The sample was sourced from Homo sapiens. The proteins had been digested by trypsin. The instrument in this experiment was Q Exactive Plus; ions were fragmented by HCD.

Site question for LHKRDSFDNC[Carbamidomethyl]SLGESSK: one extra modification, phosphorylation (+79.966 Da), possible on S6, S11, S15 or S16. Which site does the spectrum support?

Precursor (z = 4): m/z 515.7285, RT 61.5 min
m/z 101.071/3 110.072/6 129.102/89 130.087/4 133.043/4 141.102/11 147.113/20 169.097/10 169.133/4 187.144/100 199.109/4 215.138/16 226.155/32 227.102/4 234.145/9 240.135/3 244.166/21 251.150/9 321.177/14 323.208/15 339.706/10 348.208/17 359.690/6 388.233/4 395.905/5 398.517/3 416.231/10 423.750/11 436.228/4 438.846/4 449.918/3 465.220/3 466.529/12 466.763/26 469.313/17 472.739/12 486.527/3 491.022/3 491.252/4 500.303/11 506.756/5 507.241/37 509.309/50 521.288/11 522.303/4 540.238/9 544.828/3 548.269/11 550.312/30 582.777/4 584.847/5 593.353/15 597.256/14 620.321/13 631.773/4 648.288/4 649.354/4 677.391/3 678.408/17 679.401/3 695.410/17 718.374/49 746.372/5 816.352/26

The site that agrees with b8++ at 540.238 and b9++ at 597.256 is S6 and not S11. Agreement with y3+ at 321.177, y5+ at 507.241 and b9++ at 597.256 is found for S6 but not for S15. y3+ at 321.177, y5+ at 507.241 and b9++ at 597.256 can be matched with the modification on S6, but not with it on S16. The site turns out to be S6: LHKRDS[Phospho]FDNC[Carbamidomethyl]SLGESSK.

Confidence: 99%
Peak annotations: 147.113 is y1+ | 234.145 is y2+ | 321.177 is y3+ | 507.241 is y5+ | 620.321 is y6+ | 251.150 is b2+ | 540.238 is b8++ | 597.256 is b9++ | 129.102 is y1-H2O+ | 130.087 is y1-NH3+ | 491.252 is b8-H3PO4++ | 548.269 is b9-H3PO4++ | 110.072 is Imm-H | 133.043 is Imm-C(cam)